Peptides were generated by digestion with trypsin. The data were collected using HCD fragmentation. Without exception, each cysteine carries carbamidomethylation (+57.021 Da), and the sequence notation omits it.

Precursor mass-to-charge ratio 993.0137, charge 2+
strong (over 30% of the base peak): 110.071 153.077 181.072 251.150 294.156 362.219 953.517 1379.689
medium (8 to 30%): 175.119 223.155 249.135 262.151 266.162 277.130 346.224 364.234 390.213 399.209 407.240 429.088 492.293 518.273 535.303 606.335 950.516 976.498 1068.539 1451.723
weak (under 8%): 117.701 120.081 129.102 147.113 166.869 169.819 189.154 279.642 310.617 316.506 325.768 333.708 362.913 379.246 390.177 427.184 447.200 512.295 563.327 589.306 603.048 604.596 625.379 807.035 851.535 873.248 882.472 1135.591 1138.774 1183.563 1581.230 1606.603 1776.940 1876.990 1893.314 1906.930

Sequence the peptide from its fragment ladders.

With a charge of 2+, the precursor at m/z 993.0137 amounts to 1984.013 Da as a neutral molecule.

Start at 19.018 (water plus a proton) and follow the y series from the C-terminus:
y1 175.119: +156.101 = R
y2 262.151: +87.032 = S
y3 399.209: +137.058 = H
y4 512.295: +113.086 = L/I
y5 625.379: +113.084 = L/I
y7 882.472: +257.093 = perhaps C(+57.02) + P, or E + Q (order unknown)
y8 953.517: +71.045 = A
y9 1068.539: +115.022 = D
y10 1183.563: +115.024 = D
y12 1379.689: +196.126 = perhaps P + V (order unknown)
Whole peptide (MH+) minus the last y ion: 605.33 = a gap of unknown composition

b series (read from the N-terminus; start 1.007, a proton):
b1 181.072: +180.065 = H with the terminal +43.01
b2 294.156: +113.084 = L/I
b3 407.240: +113.084 = L/I
b4 535.303: +128.063 = Q
b5 606.335: +71.032 = A

Putting the steps together: [Carbamyl]-HLLQA[196.126 Da]DDA[257.093 Da]LLHSR. This is not a full sequence. I and L are not distinguished.

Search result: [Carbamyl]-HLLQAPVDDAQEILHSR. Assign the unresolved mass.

The gap of 196.126 is PV, calculated 196.121.
The gap of 257.093 is QE, calculated 257.101.
Calculated mass 1984.013 Da; observed 1984.013 Da.

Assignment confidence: almost certain
Peak annotations:
110.071: H immonium
153.077: a1
175.119: y1
181.072: b1
223.155: int(LH-CO)
251.150: int(LH)
262.151: y2
266.162: a2
294.156: b2
364.234: int(ILH)
379.246: a3
399.209: y3
407.240: b3
427.184: int(PVDD)
512.295: y4
518.273: b4-NH3
535.303: b4
589.306: b5-NH3
606.335: b5
625.379: y5
882.472: y7
953.517: y8
1068.539: y9
1183.563: y10
1379.689: y12